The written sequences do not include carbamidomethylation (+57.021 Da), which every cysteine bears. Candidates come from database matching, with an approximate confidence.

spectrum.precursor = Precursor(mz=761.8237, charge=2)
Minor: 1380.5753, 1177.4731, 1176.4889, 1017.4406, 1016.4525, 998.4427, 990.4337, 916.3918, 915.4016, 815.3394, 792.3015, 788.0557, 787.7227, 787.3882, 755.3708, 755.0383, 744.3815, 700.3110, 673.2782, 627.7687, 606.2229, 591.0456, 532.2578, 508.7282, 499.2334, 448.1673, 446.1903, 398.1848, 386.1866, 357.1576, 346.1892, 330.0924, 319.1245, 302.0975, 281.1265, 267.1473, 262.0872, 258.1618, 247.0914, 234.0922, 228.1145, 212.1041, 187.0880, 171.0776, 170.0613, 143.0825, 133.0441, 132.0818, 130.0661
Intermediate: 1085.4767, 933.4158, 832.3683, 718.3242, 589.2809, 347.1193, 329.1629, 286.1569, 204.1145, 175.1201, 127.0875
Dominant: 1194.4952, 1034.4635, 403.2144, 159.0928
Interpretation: (+43.01)-VWCTTNEGEPMR (good, 85%)
Mods: carbamylation on the N-terminus; Formula: C62H95N19O22S2; Calculated monoisotopic mass: 1521.6340 Da; Precursor error: -0.8 ppm; Intensity explained: 77%; Bonds covered: 10 of 11; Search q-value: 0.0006; Precursor neutral mass: 1521.633 Da; Residues the ladder does not order: P10-M11
Interpreted peaks:
imm C(cam) 133.0441
b1 143.0825
imm W 159.0928
y1 175.1201
internal CT-CO 234.0922
internal CT 262.0872
internal WC-CO 319.1245
b2 329.1629
internal WC 347.1193
y3-NH3 386.1866
y3 403.2144
internal TTNE 446.1903
internal WCT 448.1673
y9-H2O 2+ 508.7282
y4 532.2578
y5 589.2809
b5-H2O 673.2782
y6-H2O 700.3110
y6 718.3242
y7-NH3 815.3394
y7 832.3683
y8-H2O 915.4016
y8-NH3 916.3918
y8 933.4158
y9-H2O 1016.4525
y9-NH3 1017.4406
y9 1034.4635
y10-H2O 1176.4889
y10-NH3 1177.4731
y10 1194.4952
y11 1380.5753

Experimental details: Peptides were produced with trypsin as the protease. Acquisition details: instrument Orbitrap Exploris 480, fragmentation HCD.